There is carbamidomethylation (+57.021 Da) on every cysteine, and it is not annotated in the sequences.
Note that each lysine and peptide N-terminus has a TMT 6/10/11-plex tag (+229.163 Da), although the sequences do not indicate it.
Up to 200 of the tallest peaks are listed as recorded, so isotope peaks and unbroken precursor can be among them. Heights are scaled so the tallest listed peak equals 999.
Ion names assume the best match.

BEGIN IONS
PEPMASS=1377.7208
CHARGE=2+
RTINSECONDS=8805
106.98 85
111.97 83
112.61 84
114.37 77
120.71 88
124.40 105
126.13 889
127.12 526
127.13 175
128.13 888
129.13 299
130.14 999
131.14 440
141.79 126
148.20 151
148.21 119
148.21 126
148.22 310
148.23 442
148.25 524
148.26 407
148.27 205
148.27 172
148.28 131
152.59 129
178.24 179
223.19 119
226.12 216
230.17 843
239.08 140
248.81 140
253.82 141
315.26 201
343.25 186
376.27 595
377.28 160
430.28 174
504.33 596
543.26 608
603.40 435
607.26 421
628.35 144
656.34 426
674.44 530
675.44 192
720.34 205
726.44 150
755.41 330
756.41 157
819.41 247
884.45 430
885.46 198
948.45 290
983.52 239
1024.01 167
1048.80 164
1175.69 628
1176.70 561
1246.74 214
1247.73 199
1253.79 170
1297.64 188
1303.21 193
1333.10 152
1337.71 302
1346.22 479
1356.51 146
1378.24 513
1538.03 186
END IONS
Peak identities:
376.27,y1+ +K
504.33,y2+ +Q
603.40,y3+ +V
674.44,y4+ +A
1175.69,y8+
1246.74,y9+ +A
607.26,b3+ +DM[Oxidation]D
720.34,b4+ +L
819.41,b5+ +V
948.45,b6+ +E
543.26,b3-CH4SO+
656.34,b4-CH4SO+
755.41,b5-CH4SO+
884.45,b6-CH4SO+
983.52,b7-CH4SO+
1297.64,b10-CH4SO+
230.17,tag ion
126.13,reporter ion
127.12,reporter ion
127.13,reporter ion
128.13,reporter ion
129.13,reporter ion
130.14,reporter ion
131.14,reporter ion
377.28,y1+ isotope
675.44,y4+ isotope
756.41,b5-CH4SO+ isotope
885.46,b6-CH4SO+ isotope
1176.70,y8+ isotope
Possible sequences:
1. DM[Oxidation]DLVEVNEAFAPQYLAVQK - 99%
Modifications: oxidation on M2; Formula: C118[13C]8H198N26[15N]2O38S; Theoretical neutral mass: 2753.4352 Da; Mass error: -2.9 ppm; Explained intensity: 62%; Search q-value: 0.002; Protein: Acetyl-CoA acyltransferase 2 (ACAA2, A0ABI7Y556); Position in protein: 313-332; Species: Felis catus; Stretches of unproven order: D1-D3, V7-F11, P13-L16

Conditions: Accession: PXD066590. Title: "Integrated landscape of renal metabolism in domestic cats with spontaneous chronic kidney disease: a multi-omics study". The sample originates from Felis catus. Proteins were digested with trypsin. MS/MS acquired on Orbitrap Fusion Lumos.